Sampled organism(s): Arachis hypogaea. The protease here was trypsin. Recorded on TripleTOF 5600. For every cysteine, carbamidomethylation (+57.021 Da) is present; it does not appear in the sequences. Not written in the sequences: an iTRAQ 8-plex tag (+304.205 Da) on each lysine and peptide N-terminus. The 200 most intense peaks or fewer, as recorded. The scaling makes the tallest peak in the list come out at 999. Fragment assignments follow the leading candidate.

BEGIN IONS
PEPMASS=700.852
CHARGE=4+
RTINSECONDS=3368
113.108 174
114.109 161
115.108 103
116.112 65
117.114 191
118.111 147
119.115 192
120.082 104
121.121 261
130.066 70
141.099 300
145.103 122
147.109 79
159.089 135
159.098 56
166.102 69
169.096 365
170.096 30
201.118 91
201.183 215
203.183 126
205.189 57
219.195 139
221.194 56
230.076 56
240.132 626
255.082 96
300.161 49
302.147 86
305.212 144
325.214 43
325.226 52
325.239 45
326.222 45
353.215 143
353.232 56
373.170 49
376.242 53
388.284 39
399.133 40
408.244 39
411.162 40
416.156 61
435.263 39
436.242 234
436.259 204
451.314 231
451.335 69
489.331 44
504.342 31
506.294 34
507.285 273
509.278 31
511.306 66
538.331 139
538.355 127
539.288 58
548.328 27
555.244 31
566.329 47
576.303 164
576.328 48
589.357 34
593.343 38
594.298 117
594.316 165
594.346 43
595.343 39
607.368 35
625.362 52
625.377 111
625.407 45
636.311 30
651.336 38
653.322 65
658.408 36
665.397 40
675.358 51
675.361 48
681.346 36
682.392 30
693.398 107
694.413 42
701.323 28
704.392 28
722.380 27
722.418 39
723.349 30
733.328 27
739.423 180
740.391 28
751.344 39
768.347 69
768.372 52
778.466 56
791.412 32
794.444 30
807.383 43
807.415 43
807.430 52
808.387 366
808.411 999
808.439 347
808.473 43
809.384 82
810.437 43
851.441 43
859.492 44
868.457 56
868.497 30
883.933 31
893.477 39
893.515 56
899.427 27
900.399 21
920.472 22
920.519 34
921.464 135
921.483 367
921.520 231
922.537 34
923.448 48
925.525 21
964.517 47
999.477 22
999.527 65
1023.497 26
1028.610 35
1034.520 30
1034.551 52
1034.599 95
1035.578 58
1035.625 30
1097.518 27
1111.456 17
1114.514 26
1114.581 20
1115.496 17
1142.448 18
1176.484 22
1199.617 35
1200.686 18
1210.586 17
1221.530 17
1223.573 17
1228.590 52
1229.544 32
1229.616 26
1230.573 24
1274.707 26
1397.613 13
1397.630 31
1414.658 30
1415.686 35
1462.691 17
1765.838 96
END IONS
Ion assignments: 808.411: b5; 240.132: int. PAA; 921.483: b6; 507.285: b2; 121.121: tag reporter; 451.314: y1; 436.259: b1; 119.115: tag reporter; 117.114: tag reporter; 739.423: y4; 113.108: tag reporter; 594.316: b3; 576.303: b3-H2O; 114.109: tag reporter; 118.111: tag reporter; 305.212: cleaved tag; 353.215: int. IPAA; 159.089: Imm-W; 538.355: y2; 625.377: y3; 693.398: b4; 115.108: tag reporter; 1034.599: b7; 116.112: tag reporter; 999.527: y6; 416.156: int. WND; 868.457: y5; 1228.590: y8; 373.170: int. ASVD; 566.329: a3; 851.441: y5-NH3; 665.397: a4; 607.368: y3-H2O; 1397.630: y9-NH3; 883.933: y13++; 1414.658: y9; 1097.518: y7-NH3; 1114.514: y7; 1210.586: y8-H2O
Potential peptides:
  MASVDIIPAALWNDMENSSK: very strong
Modifications: only the fixed ones
Formula: C108[13C]14H198N30[15N]2O38S2
Share of listed intensity explained: 45%
Neutral mass: 2799.379 Da